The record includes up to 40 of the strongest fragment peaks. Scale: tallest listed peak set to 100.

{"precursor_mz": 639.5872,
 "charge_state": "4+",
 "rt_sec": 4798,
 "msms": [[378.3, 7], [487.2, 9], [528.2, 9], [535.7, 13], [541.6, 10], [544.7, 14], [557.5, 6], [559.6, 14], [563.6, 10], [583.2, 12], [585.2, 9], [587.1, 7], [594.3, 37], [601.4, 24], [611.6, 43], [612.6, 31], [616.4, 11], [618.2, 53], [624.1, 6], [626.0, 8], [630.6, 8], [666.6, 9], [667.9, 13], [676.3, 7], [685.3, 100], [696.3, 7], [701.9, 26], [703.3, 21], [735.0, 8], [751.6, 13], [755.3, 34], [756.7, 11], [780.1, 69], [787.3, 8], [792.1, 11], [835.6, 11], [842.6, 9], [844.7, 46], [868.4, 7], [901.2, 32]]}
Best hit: [TMT6plex]-QGGSPVIEGVDDAK[TMT6plex]EMAHTR - highly likely
Molecular formula: C102[13C]8H181N29[15N]2O36S | Theoretical neutral mass: 2554.3215 Da | Precursor error: -0.7 ppm | Explained intensity: 34% | Bond coverage: 7 of 19 | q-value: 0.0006 | Protein: Unconventional myosin-Va (MYO5A, Q9Y4I1) | Protein positions: 290-309 | Species: Homo sapiens | Observed mass: 2554.320 Da | Order taken from the database: Q1-S4, P5-V6, A13-R20
Matched peaks: b6 2+ (378.3), y13 3+ (563.6), y8 2+ (587.1), b11-H2O 2+ (626.0), y16 3+ (666.6), y10 2+ (701.9), y11 2+ (751.6), b6 (755.3), y12 2+ (780.1), y13 2+ (844.7), b7 (868.4), y14 2+ (901.2)

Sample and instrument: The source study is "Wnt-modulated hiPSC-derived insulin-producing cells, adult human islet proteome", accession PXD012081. This sample is of Homo sapiens origin. Recorded for this sample: run type: fraction series; material: hiPSC-derived pancreatic endocrine cells and adult pancreatic islets (mixed in TMT pool); extract: basic pH reversed-phase peptide fraction. Protease: trypsin. For these measurements the instrument was Orbitrap Fusion and fragmentation was done by CID. Fragment masses are of low resolution, good to about 0.5 m/z.